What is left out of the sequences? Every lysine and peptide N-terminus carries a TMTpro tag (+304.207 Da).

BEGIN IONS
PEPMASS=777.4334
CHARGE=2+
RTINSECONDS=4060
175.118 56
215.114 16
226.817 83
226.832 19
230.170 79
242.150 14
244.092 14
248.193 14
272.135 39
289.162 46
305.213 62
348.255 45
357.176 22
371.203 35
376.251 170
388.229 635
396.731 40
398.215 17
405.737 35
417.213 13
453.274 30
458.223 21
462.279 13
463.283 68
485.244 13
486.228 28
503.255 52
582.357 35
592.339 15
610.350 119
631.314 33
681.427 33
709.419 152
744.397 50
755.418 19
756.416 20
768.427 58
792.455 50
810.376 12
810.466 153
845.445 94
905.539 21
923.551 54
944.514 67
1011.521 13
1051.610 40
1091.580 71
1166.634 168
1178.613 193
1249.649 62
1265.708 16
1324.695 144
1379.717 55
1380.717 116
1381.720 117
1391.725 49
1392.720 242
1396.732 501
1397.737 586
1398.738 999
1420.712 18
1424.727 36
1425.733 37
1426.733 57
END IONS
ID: ASFVTLQDVGGR, almost certain
Elemental formula: C62[13C]7H113N17[15N]2O21 | Precursor mass error: -0.7 ppm | Share of listed intensity explained: 45% | Bond coverage: 10 of 11 | Measured neutral mass: 1552.852 Da | Residues whose order the peaks leave open: none
Ion assignments: {"y1": 175.118, "y3": 289.162, "y4": 388.229, "y5": 503.255, "y6": 631.314, "y7": 744.397, "y8": 845.445, "y9": 944.514, "y10": 1091.580, "y11": 1178.613, "b1": 376.251, "b2": 463.283, "b3": 610.350, "b4": 709.419, "b5": 810.466, "b6": 923.551, "b7": 1051.610, "b8": 1166.634, "b9": 1265.708, "y2-NH3": 215.114, "y3-NH3": 272.135, "y4-NH3": 371.203, "y5-H2O": 485.244, "y5-NH3": 486.228, "b3-H2O": 592.339, "b5-H2O": 792.455, "b6-H2O": 905.539, "a1": 348.255, "a3": 582.357, "a4": 681.427, "precursor-H2O++": 768.427, "int(LQ)": 242.150, "int(QD)": 244.092, "int(LQD)": 357.176, "int(TLQD)": 458.223, "intact tag": 305.213}

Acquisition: Digestion enzyme: trypsin. The peptides were measured on Orbitrap Fusion Lumos.